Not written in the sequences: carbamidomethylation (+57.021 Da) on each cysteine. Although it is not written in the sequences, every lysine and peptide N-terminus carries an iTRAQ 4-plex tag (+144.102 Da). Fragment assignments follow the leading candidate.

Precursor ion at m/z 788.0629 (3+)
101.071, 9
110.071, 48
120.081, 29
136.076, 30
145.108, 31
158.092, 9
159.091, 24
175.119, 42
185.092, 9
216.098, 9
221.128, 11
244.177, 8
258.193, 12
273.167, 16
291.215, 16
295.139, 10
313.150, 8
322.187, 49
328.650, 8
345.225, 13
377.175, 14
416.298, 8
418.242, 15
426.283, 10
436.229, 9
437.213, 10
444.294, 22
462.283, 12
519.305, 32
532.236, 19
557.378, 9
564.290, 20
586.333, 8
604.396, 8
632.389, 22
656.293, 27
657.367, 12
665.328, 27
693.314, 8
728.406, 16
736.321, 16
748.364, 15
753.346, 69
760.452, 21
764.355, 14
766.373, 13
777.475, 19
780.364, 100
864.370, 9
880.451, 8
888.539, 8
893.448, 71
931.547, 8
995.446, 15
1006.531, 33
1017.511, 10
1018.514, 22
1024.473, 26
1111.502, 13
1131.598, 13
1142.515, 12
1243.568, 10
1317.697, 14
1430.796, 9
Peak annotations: 101.071 immonium Q | 110.071 immonium H | 120.081 immonium F | 136.076 immonium Y | 145.108 tag ion | 158.092 y1-17 | 175.119 y1 | 273.167 b1 | 328.650 y5^2+ | 377.175 y6^2+ | 436.229 b2 | 437.213 int NQPP | 564.290 b3 | 656.293 y5 | 736.321 y6-17 | 753.346 y6 | 780.364 b5 | 864.370 y7-17 | 893.448 b6 | 995.446 y8 | 1006.531 b7 | 1142.515 y9 | 1243.568 y10
Sequence: QYQTDLLLTFNQPPCHSR
Confidence in the match: 99%
Modifications: only the fixed ones; Elemental formula: C101[13C]3H160N29[15N]O31S; Theoretical neutral mass: 2361.1657 Da; Mass error: +0.5 ppm; Share of listed intensity explained: 51%; Bond coverage: 12 of 17; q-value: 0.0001; From protein: Ran guanine nucleotide release factor (Rangrf, Q9JIB0); Precursor neutral mass: 2361.167 Da

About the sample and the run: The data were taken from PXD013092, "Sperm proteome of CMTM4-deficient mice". Derived from Mus musculus. Recorded for this sample: material: sperm; itraq mix: Cmtm4 knockout and wild type. Peptides were generated by digestion with trypsin. Instrument of acquisition: Q Exactive.